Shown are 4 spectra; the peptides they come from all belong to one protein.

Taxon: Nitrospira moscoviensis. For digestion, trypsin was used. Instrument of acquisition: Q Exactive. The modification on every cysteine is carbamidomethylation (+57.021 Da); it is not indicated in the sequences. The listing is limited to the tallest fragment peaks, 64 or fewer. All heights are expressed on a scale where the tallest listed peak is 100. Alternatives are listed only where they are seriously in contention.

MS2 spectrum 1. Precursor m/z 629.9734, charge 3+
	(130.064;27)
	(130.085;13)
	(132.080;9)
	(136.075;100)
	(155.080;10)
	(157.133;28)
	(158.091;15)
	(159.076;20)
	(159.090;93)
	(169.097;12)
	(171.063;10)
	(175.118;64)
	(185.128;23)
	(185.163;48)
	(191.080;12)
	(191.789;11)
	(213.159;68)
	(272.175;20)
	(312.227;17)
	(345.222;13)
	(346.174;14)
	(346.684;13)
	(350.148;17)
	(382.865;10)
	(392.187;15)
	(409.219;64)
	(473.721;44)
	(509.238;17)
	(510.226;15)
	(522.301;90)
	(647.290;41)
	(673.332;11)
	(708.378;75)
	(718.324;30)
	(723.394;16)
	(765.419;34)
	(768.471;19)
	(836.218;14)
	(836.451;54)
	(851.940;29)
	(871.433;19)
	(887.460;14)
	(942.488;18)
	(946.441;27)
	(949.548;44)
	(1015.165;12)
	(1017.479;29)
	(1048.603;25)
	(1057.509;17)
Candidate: ASDVHHAIDAYWLFSR (99%)
Peak assignments:
	(130.064;27) <?>
	(130.085;13) <?>
	(132.080;9) <?>
	(136.075;100) <imm(Y)>
	(155.080;10) <?>
	(157.133;28) <internal AI-CO>
	(158.091;15) <y1-NH3+>
	(159.076;20) <b2+>
	(159.090;93) <imm(W)>
	(169.097;12) <?>
	(171.063;10) <?>
	(175.118;64) <y1+>
	(185.128;23) <internal AI>
	(185.163;48) <?>
	(191.080;12) <?>
	(191.789;11) <?>
	(213.159;68) <?>
	(272.175;20) <?>
	(312.227;17) <?>
	(345.222;13) <?>
	(346.174;14) <?>
	(346.684;13) <?>
	(350.148;17) <internal YW>
	(382.865;10) <?>
	(392.187;15) <y3-NH3+>
	(409.219;64) <y3+>
	(473.721;44) <b9++>
	(509.238;17) <b10++>
	(510.226;15) <b5+>
	(522.301;90) <y4+>
	(647.290;41) <b6+>
	(673.332;11) <?>
	(708.378;75) <y5+>
	(718.324;30) <b7+>
	(723.394;16) <?>
	(765.419;34) <?>
	(768.471;19) <?>
	(836.218;14) <?>
	(836.451;54) <?>
	(851.940;29) <?>
	(871.433;19) <y6+>
	(887.460;14) <?>
	(942.488;18) <y7+>
	(946.441;27) <b9+>
	(949.548;44) <?>
	(1015.165;12) <?>
	(1017.479;29) <b10+>
	(1048.603;25) <?>
	(1057.509;17) <y8+>
Likely co-fragmented peptide: VLVIAYSAVGIR/2 at m/z 630.89, with b2+ 213.159, b3+ 312.227, y3+ 345.222, y7+ 765.419, y9+ 949.548

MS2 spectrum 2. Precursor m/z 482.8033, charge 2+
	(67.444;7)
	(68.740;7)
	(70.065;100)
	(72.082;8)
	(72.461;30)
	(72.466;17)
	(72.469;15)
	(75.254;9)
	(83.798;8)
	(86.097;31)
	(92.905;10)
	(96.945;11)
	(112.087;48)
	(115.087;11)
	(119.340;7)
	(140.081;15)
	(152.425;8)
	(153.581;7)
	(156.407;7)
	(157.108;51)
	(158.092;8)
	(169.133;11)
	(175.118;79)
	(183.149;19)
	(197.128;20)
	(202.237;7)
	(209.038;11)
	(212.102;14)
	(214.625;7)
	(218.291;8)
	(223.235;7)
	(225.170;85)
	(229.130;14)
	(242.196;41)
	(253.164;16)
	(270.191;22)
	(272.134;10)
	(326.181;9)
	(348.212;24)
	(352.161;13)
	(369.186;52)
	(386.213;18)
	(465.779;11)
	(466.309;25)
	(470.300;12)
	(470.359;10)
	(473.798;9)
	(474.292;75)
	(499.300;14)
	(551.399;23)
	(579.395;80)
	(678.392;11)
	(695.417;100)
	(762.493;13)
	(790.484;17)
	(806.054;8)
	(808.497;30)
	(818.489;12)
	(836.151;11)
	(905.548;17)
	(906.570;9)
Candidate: RIPVLPNR (99%)
Peak assignments:
	(67.444;7) <?>
	(68.740;7) <?>
	(70.065;100) <imm(P)>
	(72.082;8) <imm(V)>
	(72.461;30) <?>
	(72.466;17) <?>
	(72.469;15) <?>
	(75.254;9) <?>
	(83.798;8) <?>
	(86.097;31) <imm(L/I)>
	(92.905;10) <?>
	(96.945;11) <?>
	(112.087;48) <imm(R-NH3)>
	(115.087;11) <?>
	(119.340;7) <?>
	(140.081;15) <?>
	(152.425;8) <?>
	(153.581;7) <?>
	(156.407;7) <?>
	(157.108;51) <y1-H2O+>
	(158.092;8) <y1-NH3+>
	(169.133;11) <internal PV-CO>
	(175.118;79) <y1+>
	(183.149;19) <?>
	(197.128;20) <internal PV>
	(202.237;7) <?>
	(209.038;11) <?>
	(212.102;14) <internal PN>
	(214.625;7) <?>
	(218.291;8) <?>
	(223.235;7) <?>
	(225.170;85) <?>
	(229.130;14) <?>
	(242.196;41) <a2+>
	(253.164;16) <b2-NH3+>
	(270.191;22) <b2+>
	(272.134;10) <y2-NH3+>
	(326.181;9) <?>
	(348.212;24) <y6++>
	(352.161;13) <?>
	(369.186;52) <y3-NH3+>
	(386.213;18) <y3+>
	(465.779;11) <?>
	(466.309;25) <b4+>
	(470.300;12) <?>
	(470.359;10) <?>
	(473.798;9) <prec-H2O++>
	(474.292;75) <prec-NH3++>
	(499.300;14) <y4+>
	(551.399;23) <a5+>
	(579.395;80) <b5+>
	(678.392;11) <y6-NH3+>
	(695.417;100) <y6+>
	(762.493;13) <a7+>
	(790.484;17) <b7+>
	(806.054;8) <?>
	(808.497;30) <y7+>
	(818.489;12) <?>
	(836.151;11) <?>
	(905.548;17) <?>
	(906.570;9) <?>

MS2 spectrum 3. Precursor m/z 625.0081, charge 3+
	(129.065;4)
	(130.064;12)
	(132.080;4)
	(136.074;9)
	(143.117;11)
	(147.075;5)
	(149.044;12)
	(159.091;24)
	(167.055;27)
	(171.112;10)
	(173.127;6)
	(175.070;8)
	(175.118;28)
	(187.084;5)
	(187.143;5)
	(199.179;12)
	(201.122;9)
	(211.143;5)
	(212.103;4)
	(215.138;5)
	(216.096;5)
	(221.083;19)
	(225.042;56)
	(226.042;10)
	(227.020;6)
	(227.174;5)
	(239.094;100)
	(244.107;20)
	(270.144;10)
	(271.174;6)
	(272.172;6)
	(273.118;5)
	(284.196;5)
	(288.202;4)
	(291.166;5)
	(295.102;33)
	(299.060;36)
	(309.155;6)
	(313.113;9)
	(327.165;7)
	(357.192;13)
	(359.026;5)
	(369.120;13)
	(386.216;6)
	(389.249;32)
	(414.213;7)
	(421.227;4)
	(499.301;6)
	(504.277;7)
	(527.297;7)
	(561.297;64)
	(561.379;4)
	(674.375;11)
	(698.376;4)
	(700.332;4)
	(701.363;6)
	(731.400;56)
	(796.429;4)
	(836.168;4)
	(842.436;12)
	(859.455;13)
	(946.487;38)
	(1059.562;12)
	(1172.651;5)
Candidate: SSIGLGWLLSQGIGDTLR (99%)
Peak assignments:
	(129.065;4) <?>
	(130.064;12) <?>
	(132.080;4) <?>
	(136.074;9) <?>
	(143.117;11) <?>
	(147.075;5) <a2+>
	(149.044;12) <?>
	(159.091;24) <imm(W)>
	(167.055;27) <?>
	(171.112;10) <?>
	(173.127;6) <?>
	(175.070;8) <b2+>
	(175.118;28) <y1+>
	(187.084;5) <?>
	(187.143;5) <?>
	(199.179;12) <?>
	(201.122;9) <?>
	(211.143;5) <?>
	(212.103;4) <?>
	(215.138;5) <?>
	(216.096;5) <?>
	(221.083;19) <?>
	(225.042;56) <?>
	(226.042;10) <?>
	(227.020;6) <?>
	(227.174;5) <?>
	(239.094;100) <?>
	(244.107;20) <?>
	(270.144;10) <b3-H2O+>
	(271.174;6) <y2-NH3+>
	(272.172;6) <?>
	(273.118;5) <internal SQG>
	(284.196;5) <internal IGL>
	(288.202;4) <y2+>
	(291.166;5) <?>
	(295.102;33) <?>
	(299.060;36) <?>
	(309.155;6) <?>
	(313.113;9) <?>
	(327.165;7) <b4-H2O+>
	(357.192;13) <y7-H2O++>
	(359.026;5) <?>
	(369.120;13) <?>
	(386.216;6) <?>
	(389.249;32) <y3+>
	(414.213;7) <internal GLGW>
	(421.227;4) <y8-H2O++>
	(499.301;6) <?>
	(504.277;7) <y4+>
	(527.297;7) <?>
	(561.297;64) <y5+>
	(561.379;4) <?>
	(674.375;11) <y6+>
	(698.376;4) <?>
	(700.332;4) <?>
	(701.363;6) <b7+>
	(731.400;56) <y7+>
	(796.429;4) <b8-H2O+>
	(836.168;4) <?>
	(842.436;12) <y8-NH3+>
	(859.455;13) <y8+>
	(946.487;38) <y9+>
	(1059.562;12) <y10+>
	(1172.651;5) <y11+>

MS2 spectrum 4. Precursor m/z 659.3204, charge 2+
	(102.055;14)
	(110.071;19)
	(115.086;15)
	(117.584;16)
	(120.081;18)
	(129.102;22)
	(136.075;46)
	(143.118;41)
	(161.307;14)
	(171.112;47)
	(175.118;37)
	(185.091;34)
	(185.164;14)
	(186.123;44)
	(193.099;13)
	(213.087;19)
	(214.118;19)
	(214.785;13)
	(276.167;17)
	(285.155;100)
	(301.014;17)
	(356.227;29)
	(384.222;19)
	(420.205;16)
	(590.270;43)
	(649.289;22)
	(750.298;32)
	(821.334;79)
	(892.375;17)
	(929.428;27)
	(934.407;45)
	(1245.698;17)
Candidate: GINVIACPTCGR (99%)
Peak assignments:
	(102.055;14) <?>
	(110.071;19) <?>
	(115.086;15) <?>
	(117.584;16) <?>
	(120.081;18) <?>
	(129.102;22) <?>
	(136.075;46) <?>
	(143.118;41) <a2+>
	(161.307;14) <?>
	(171.112;47) <b2+>
	(175.118;37) <y1+>
	(185.091;34) <?>
	(185.164;14) <?>
	(186.123;44) <internal NV-CO>
	(193.099;13) <?>
	(213.087;19) <?>
	(214.118;19) <internal NV>
	(214.785;13) <?>
	(276.167;17) <?>
	(285.155;100) <b3+>
	(301.014;17) <?>
	(356.227;29) <a4+>
	(384.222;19) <b4+>
	(420.205;16) <?>
	(590.270;43) <y5+>
	(649.289;22) <?>
	(750.298;32) <y6+>
	(821.334;79) <y7+>
	(892.375;17) <?>
	(929.428;27) <?>
	(934.407;45) <y8+>
	(1245.698;17) <?>

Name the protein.
4-hydroxy-3-methylbut-2-en-1-yl diphosphate synthase (flavodoxin) (ispG, A0A0K2G879).

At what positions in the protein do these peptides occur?
ASDVHHAIDAYWLFSR (177-192), SSIGLGWLLSQGIGDTLR (215-232), GINVIACPTCGR (259-270), RIPVLPNR (387-394).

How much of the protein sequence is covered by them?
Coverage by residue: 54 of 394 (14%).